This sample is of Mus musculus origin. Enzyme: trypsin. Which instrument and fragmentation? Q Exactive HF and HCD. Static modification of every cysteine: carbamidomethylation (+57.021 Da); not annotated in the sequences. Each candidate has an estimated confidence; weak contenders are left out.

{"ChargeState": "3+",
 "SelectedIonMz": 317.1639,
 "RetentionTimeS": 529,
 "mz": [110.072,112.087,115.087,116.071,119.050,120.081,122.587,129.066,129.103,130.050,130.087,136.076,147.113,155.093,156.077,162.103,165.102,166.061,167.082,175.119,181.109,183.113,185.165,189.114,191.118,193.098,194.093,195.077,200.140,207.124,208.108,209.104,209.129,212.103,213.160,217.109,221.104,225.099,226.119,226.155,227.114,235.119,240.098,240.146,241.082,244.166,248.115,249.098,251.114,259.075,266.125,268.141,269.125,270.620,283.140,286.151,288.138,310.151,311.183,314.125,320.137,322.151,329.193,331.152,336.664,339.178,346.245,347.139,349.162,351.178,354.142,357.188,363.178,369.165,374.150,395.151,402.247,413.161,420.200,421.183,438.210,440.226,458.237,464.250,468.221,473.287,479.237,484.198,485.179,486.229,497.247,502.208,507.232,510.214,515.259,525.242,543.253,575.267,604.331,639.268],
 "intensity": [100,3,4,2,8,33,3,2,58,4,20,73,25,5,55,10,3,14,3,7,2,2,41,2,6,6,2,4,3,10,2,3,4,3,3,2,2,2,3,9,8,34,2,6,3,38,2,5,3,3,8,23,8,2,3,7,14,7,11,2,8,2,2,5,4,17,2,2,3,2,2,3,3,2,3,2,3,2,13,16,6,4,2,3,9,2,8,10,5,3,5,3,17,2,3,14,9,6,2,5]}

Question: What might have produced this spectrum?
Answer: ERAEGYPK, very strong

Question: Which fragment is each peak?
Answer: y1 +K = 147.11, y2 +P = 244.17, y2²⁺ = 122.59, y4 +GY = 464.25, b2 +ER = 286.15, b3 +A = 357.19, b4 +E = 486.23, b5 +G = 543.25, y1-H2O = 129.10, y1-NH3 = 130.09, y2-H2O = 226.16, b2-H2O = 268.14, b2-NH3 = 269.13, b3-H2O = 339.18, b4-H2O = 468.22, b5-H2O = 525.24, a3 = 329.19, a4 = 458.24, a5 = 515.26, imm R-NH3 = 112.09, imm Y = 136.08